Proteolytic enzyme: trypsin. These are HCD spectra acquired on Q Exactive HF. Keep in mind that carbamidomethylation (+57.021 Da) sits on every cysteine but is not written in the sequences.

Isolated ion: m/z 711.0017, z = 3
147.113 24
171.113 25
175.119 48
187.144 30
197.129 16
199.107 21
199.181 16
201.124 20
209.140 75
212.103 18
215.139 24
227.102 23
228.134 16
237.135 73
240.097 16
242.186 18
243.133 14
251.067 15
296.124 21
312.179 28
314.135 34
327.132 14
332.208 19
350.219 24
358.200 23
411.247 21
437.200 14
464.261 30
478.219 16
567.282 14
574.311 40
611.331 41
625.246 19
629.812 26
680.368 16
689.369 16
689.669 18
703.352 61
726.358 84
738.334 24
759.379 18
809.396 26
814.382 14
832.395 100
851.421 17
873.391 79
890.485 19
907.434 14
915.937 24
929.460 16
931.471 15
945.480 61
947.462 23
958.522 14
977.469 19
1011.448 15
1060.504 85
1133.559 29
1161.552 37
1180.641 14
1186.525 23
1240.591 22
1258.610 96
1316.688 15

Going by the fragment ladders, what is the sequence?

The precursor m/z of 711.0017 at charge 3+ translates to a neutral mass of 2129.983 Da.

y ladder, read from the C-terminal end, beginning with water plus a proton (19.018):
y1 175.119: +156.101 = R
y2 312.179: +137.060 = H
y3 411.247: +99.068 = V
y4 574.311: +163.064 = Y
y5 703.352: +129.041 = E
y6 832.395: +129.043 = E
y7 945.480: +113.085 = L/I
y8 1060.504: +115.024 = D
y9 1161.552: +101.048 = T
y10 1258.610: +97.058 = P
Beyond the last y ion, up to the whole peptide (MH+): 872.38 = a gap, left open

b series, read from the N-terminus, starting from a proton (1.007):
b2 237.135: +236.128 = a gap that could be H + V
b3 350.219: +113.084 = L/I
b4 464.261: +114.042 = N
b5 611.331: +147.070 = F
b6 726.358: +115.027 = D
b7 873.391: +147.033 = M(+15.99)
b ion 1186.525: +313.134 = a gap, left open

What the steps support is {236.128}LNFDM[Oxidation]PTDLEEYVHR; they leave the rest open. Read L as L or I.

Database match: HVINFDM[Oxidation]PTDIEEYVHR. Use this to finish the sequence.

236.128 Da is HV, whose residues add up to 236.127.
Peptide mass: 2129.984 Da (calculated).

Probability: 0.99
Peak assignments: y1 175.12; y2 312.18; y3 411.25; y4 574.31; y5 703.35; y6 832.40; y7 945.48; y8 1060.50; y9 1161.55; y10 1258.61; y10^2 629.81; b2 237.14; b3 350.22; b4 464.26; b5 611.33; b6 726.36; b7 873.39; b7^2 437.20; b10 1186.53; y6-H2O 814.38; y10-H2O 1240.59; b3-H2O 332.21; b7-CH4SO 809.40; a2 209.14; parent-CH4SO^3 689.67; internal PT-CO 171.11; internal PT 199.11; internal IE-CO 215.14; internal IN 228.13; internal IE 243.13; internal PTD-H2O 296.12; internal PTD 314.14